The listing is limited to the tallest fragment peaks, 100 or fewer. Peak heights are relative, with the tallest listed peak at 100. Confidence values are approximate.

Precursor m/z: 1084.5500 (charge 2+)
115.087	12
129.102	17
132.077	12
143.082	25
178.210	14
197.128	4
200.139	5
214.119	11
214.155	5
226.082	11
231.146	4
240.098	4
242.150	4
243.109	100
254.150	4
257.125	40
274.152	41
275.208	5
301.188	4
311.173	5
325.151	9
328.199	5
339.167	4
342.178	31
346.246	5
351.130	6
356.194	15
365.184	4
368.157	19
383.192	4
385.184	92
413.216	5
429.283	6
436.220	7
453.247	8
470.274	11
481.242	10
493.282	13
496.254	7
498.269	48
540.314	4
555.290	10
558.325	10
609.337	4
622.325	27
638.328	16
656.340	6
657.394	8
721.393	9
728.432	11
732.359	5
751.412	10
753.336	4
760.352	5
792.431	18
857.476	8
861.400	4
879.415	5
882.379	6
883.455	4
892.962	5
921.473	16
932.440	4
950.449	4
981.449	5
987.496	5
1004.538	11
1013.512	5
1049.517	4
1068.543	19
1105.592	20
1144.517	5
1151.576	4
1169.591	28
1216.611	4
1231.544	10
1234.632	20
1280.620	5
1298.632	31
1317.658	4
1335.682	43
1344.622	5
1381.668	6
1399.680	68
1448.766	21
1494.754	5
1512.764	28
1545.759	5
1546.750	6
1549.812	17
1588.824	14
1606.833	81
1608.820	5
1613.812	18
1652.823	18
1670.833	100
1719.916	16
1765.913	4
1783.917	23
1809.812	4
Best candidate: (ac)-VN(deam)QIGTLTETFEAVEM(ox)AKK, 0.90
PTMs: acetylation on the N-terminus, deamidation on N2 and oxidation on M16
Elemental formula: C94H154N22O34S
Precursor mass error: +6.3 ppm
Matched intensity: 50%
Neutral mass: 2167.085 Da
Residues whose order the peaks leave open: V1-Q3
Marked peaks: y1-H2O (129.102) | internal-AK (200.139) | internal-QI-CO (214.155) | internal-QI (242.150) | y2 (275.208) | y3 (346.246) | y4-CH4SO (429.283) | y4 (493.282) | y5-CH4SO (558.325) | y5 (622.325) | y6-CH4SO (657.394) | y6 (721.393) | y7-CH4SO (728.432) | y7 (792.431) | y8-CH4SO (857.476) | y16-H2O 2+ (883.455) | y8 (921.473) | y9-CH4SO (1004.538) | y9 (1068.543) | y10-CH4SO (1105.592) | y10-H2O (1151.576) | y10 (1169.591) | y11-CH4SO (1234.632) | y11-H2O (1280.620) | y11 (1298.632) | y12-CH4SO (1335.682) | y12-H2O (1381.668) | y12 (1399.680) | y13-CH4SO (1448.766) | y13-H2O (1494.754) | y13 (1512.764) | y14-CH4SO (1549.812) | y15-CH4SO (1606.833) | y14 (1613.812) | y15-H2O (1652.823) | y15 (1670.833) | y16-CH4SO (1719.916) | y16-H2O (1765.913) | y16 (1783.917)

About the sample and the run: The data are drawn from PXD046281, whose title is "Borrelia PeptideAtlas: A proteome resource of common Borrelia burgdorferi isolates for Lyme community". Sample species: Borreliella burgdorferi. Sample details: run type: fraction series; strain: B31-5A4; extract: total proteome, high pH reversed-phase fractionation; fraction: fraction 3.